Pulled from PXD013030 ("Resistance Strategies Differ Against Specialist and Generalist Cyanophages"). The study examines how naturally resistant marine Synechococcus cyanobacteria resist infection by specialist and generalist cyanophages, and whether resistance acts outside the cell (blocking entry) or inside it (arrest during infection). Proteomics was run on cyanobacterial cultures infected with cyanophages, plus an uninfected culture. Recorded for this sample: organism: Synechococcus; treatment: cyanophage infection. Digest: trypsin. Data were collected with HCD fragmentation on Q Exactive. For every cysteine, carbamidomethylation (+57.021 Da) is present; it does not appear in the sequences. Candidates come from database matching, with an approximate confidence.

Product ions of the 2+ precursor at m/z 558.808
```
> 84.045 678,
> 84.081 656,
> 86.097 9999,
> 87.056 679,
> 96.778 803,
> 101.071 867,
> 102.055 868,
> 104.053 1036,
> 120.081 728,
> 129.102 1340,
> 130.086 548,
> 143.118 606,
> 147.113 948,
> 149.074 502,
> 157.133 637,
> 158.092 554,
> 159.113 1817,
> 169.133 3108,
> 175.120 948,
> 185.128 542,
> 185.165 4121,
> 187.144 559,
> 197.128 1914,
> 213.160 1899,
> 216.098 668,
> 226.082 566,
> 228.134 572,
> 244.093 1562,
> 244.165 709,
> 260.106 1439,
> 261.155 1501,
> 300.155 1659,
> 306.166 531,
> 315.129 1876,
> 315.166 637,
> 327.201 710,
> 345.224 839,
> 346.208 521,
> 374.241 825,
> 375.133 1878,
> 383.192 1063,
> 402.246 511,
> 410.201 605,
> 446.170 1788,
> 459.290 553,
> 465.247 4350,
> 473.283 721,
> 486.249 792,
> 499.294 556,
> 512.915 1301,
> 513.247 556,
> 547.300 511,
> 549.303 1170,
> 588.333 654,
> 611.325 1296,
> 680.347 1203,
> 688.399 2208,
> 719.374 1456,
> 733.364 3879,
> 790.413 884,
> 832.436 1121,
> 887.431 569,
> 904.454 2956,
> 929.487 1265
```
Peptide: VLNAMELAQK
Posterior probability: 99%
Other candidates: nothing close
Modified residues: none | Chemical formula: C48H85N13O15S | Monoisotopic mass: 1115.6009 Da | Backbone bonds with an ion: 7 of 9
Peak labels:
```
> 84.045 678 = immonium E-18,
> 84.081 656 = immonium K-17,
> 86.097 9999 = immonium L/I,
> 87.056 679 = immonium N,
> 96.778 803 = ?,
> 101.071 867 = immonium Q,
> 102.055 868 = immonium E,
> 104.053 1036 = immonium M,
> 120.081 728 = ?,
> 129.102 1340 = y1-18,
> 130.086 548 = y1-17,
> 143.118 606 = ?,
> 147.113 948 = y1,
> 149.074 502 = ?,
> 157.133 637 = ?,
> 158.092 554 = ?,
> 159.113 1817 = ?,
> 169.133 3108 = ?,
> 175.120 948 = ?,
> 185.128 542 = ?,
> 185.165 4121 = a2,
> 187.144 559 = ?,
> 197.128 1914 = ?,
> 213.160 1899 = b2,
> 216.098 668 = ?,
> 226.082 566 = ?,
> 228.134 572 = ?,
> 244.093 1562 = ?,
> 244.165 709 = ?,
> 260.106 1439 = ?,
> 261.155 1501 = ?,
> 300.155 1659 = ?,
> 306.166 531 = ?,
> 315.129 1876 = ?,
> 315.166 637 = ?,
> 327.201 710 = b3,
> 345.224 839 = ?,
> 346.208 521 = y3,
> 374.241 825 = ?,
> 375.133 1878 = ?,
> 383.192 1063 = ?,
> 402.246 511 = ?,
> 410.201 605 = ?,
> 446.170 1788 = int. NAME,
> 459.290 553 = y4,
> 465.247 4350 = ?,
> 473.283 721 = ?,
> 486.249 792 = ?,
> 499.294 556 = ?,
> 512.915 1301 = ?,
> 513.247 556 = ?,
> 547.300 511 = ?,
> 549.303 1170 = ?,
> 588.333 654 = y5,
> 611.325 1296 = ?,
> 680.347 1203 = ?,
> 688.399 2208 = ?,
> 719.374 1456 = y6,
> 733.364 3879 = ?,
> 790.413 884 = y7,
> 832.436 1121 = ?,
> 887.431 569 = y8-17,
> 904.454 2956 = y8,
> 929.487 1265 = ?
```